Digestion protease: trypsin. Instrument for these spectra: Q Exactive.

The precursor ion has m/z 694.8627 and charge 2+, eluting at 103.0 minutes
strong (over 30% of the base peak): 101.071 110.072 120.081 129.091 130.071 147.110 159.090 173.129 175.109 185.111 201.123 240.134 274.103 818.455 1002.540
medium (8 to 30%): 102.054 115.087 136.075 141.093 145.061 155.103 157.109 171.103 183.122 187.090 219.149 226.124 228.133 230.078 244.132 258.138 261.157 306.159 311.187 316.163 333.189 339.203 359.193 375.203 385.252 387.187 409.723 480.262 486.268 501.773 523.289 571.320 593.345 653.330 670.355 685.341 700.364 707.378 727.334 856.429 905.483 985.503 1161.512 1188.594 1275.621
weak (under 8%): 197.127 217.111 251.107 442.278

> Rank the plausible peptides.
ISGEPSPQIFWK (prob. 99%)

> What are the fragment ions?
y(2) = 333.19, y(3) = 480.26, y(4) = 593.35, y(6) = 818.46, y(7) = 905.48, y(8) = 1002.54, y(8)^2 = 501.77, y(10) = 1188.59, y(11) = 1275.62, b(2) = 201.12, b(4) = 387.19, y(2)-17 = 316.16, y(8)-17 = 985.50, b(3)-18 = 240.13, a(2) = 173.13, a(4) = 359.19, internal-SG = 145.06, internal-IF = 261.16, internal-SGE = 274.10, internal-PQI = 339.20, internal-PQIF = 486.27, internal-PSPQI = 523.29, internal-PSPQIF = 670.36, imm. Q = 101.07, imm. E = 102.05, imm. F = 120.08, imm. W = 159.09

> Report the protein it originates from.
Palladin (PALLD, A0A8V0Y1W4), residues 1290 to 1301.

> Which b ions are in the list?
b2 and b4.

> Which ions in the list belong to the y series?
y2, y3, y4, y6, y7, y8, y10 and y11.